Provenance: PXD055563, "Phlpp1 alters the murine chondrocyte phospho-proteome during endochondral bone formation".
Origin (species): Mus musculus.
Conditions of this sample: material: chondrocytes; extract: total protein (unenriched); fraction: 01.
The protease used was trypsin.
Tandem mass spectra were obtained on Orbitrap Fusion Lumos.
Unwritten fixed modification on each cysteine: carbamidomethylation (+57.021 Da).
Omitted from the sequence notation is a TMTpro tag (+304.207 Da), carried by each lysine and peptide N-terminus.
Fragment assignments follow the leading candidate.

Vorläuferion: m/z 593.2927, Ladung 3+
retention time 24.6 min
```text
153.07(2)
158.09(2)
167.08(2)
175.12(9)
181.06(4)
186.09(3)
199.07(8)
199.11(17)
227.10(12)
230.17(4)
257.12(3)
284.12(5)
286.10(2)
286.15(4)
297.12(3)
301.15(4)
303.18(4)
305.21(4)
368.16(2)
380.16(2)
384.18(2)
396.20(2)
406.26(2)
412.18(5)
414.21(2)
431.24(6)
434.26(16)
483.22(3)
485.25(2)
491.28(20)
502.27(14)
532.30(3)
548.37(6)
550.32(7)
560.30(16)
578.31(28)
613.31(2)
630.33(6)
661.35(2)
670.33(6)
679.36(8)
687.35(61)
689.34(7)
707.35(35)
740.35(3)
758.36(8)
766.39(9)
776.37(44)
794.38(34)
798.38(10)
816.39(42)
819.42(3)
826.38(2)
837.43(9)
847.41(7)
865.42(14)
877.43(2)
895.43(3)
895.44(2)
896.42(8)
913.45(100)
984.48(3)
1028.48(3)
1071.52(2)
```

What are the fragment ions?
mz,ion
175.12,y1
303.18,y2
431.24,y3
502.27,y4
630.33,y5
687.35,y6
816.39,y7
913.45,y8
984.48,y9
1071.52,y10
434.26,b1
491.28,b2
578.31,b3
707.35,b4
794.38,b5
865.42,b6
158.09,y1-17
286.15,y2-17
414.21,y3-17
485.25,y4-17
613.31,y5-17
670.33,y6-17
798.38,y7-18
895.44,y8-18
896.42,y8-17
560.30,b3-18
689.34,b4-18
776.37,b5-18
847.41,b6-18
406.26,a1
550.32,a3
679.36,a4
766.39,a5
837.43,a6
186.09,int GQ
199.11,int PE-28
227.10,int PE
257.12,int QQ
284.12,int PEG
412.18,int PEGQ
483.22,int PEGQA
305.21,tag ion

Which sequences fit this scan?
EGSESAPEGQAQQR - firm